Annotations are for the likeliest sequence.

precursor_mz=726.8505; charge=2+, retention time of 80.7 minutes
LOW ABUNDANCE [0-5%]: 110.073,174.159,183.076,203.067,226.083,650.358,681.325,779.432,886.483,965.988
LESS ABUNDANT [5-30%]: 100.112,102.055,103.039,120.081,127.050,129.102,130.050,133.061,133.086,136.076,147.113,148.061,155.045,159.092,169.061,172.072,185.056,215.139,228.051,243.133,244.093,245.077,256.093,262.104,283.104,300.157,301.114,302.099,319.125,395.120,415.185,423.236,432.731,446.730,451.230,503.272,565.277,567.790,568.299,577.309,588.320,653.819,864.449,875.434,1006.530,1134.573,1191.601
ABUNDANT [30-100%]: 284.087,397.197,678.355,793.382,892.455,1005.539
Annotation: 148.061 [y1 +E], 262.104 [y2 +N], 319.125 [y3 +G], 300.157 [b3 +LGE], 793.382 [b7], 397.197 [b7++], 892.455 [b8 +V], 446.730 [b8++], 1005.539 [b9 +L], 503.272 [b9++], 1134.573 [b10 +E], 567.790 [b10++], 1191.601 [b11 +G], 130.050 [y1-H2O], 244.093 [y2-H2O], 245.077 [y2-NH3], 301.114 [y3-H2O], 302.099 [y3-NH3], 875.434 [b8-NH3], 172.072 [internal GN], 215.139 [internal IE-CO], 243.133 [internal IE], 102.055 [imm. E], 110.073 [imm. H]
Likeliest peptide: LGEHNIEVLEGNE (99%)
Precursor error: -1.9 ppm
Bonds covered: 7 of 12
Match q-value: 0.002
Termini: one end was not made by the enzyme

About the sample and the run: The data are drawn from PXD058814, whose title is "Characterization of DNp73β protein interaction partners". This one is from Homo sapiens. Sample conditions: strain: Saos-2; material: cells; genotype: adenoviral overexpression of DNp73beta; extract: co-immunoprecipitate. The protease used was trypsin. Mass spectrometer: Q Exactive HF. Fragmentation method: HCD.